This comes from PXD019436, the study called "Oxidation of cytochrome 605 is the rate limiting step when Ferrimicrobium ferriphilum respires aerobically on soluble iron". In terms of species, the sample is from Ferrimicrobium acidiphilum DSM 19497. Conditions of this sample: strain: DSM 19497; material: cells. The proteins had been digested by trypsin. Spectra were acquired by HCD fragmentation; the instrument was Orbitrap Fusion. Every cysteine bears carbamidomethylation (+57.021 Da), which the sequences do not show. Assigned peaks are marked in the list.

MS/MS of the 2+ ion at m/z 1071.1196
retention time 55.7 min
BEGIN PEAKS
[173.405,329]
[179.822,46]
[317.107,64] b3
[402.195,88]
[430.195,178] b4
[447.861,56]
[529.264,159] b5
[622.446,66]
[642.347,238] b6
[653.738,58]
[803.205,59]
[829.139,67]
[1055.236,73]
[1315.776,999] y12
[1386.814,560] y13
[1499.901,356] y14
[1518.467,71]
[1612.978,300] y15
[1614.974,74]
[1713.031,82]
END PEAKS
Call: SDNLVIIAPVAIAAITQYLR
Est. probability: 90%
Molecular formula: C98H165N25O28
Share of listed intensity explained: 73%
Bond coverage: 6 of 19
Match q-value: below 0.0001
Taxon: Ferrimicrobium acidiphilum
Residues the ladder does not order: S1-N3, P9-R20